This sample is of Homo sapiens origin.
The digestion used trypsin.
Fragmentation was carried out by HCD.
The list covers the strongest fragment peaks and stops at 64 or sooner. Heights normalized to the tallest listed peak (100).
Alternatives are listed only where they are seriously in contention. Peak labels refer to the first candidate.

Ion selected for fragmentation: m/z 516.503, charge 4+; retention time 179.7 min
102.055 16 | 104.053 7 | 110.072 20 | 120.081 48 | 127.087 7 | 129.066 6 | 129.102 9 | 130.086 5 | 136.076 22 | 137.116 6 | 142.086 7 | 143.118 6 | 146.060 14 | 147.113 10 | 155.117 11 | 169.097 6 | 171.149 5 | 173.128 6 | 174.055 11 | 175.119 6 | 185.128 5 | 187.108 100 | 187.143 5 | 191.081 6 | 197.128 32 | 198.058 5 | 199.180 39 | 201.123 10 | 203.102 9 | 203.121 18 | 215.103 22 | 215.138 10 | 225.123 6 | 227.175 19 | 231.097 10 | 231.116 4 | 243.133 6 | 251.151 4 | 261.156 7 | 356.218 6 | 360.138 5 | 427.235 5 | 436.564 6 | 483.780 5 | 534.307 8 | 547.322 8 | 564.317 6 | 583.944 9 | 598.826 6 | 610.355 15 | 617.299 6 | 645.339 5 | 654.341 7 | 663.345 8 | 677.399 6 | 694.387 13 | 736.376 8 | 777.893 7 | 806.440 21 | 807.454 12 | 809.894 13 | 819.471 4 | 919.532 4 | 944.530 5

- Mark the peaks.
  y1 +R 175.119, y5 547.322, y6 +F 694.387, y8 +HI 944.530, y12^2 736.376, y13^2 +M[+15.9949] 809.894, y14^3 +M 583.944, b2 +DV 215.103, y11-NH3^2 663.345, y13-CH4SO^2 777.893, a2 187.108, imm E 102.055, imm M 104.053, imm H 110.072, imm F 120.081

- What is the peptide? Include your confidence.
  DVVMM[+15.9949]ENFHHIFATLSR
Assignment confidence: 90%
Next best: DVVM[+15.9949]MENFHHIFATLSR [5%]

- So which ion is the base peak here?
  The ion a2 accounts for m/z 187.108: the first 2 residues (DV), charge 1+, minus CO.